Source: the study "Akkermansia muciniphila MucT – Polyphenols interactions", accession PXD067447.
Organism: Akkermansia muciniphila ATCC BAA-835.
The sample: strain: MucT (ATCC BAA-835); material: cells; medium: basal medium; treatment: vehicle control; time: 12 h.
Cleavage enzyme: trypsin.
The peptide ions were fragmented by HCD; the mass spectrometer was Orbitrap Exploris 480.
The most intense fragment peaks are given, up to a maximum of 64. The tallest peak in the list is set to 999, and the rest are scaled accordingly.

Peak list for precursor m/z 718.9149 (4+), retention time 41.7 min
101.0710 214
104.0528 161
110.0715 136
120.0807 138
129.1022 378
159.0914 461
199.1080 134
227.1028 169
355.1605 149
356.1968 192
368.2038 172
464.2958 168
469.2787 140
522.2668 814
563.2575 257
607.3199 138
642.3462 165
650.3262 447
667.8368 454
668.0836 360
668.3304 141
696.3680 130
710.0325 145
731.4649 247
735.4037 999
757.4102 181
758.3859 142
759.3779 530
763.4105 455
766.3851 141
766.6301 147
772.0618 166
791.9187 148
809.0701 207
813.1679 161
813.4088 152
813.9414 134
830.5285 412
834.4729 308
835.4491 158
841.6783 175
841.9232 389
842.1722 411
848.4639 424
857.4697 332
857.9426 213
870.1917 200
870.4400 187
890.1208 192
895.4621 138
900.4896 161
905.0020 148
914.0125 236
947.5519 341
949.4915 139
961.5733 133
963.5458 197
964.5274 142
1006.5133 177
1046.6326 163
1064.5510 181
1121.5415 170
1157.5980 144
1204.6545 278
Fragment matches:
- 101.0710: imm. Q
- 120.0807: imm. F
- 129.1022: y1-H2O
- 368.2038: y6++
- 563.2575: b4
- 735.4037: y6
- 757.4102: b13++
- 759.3779: b6
- 834.4729: y7
- 848.4639: b15-H2O++
- 857.4697: b15++
- 905.0020: b16-H2O++
- 914.0125: b16++
- 947.5519: y8
- 963.5458: b17++
- 1046.6326: y9
Top candidate: YRQDPVPTKPLFAISIVLVPEFSKK
Match probability: 90%
Precursor mass error: +1.5 ppm
Intensity explained: 32%
Cleavages seen: 8 of 24
Species: Akkermansia muciniphila
Neutral mass: 2871.630 Da
Order not fixed by the main ion series: Y1-D4, P5-V6, P7-A13, I14-S15, P20-K25
Likely also present: RPPIPGLVMADGWLQPYSR [z=3] - b4 464.2958, y4 522.2668, y5 650.3262, y6 763.4105, b8 830.5285, y7 949.4915, y8 1006.5133, y9 1121.5415, b12 1204.6545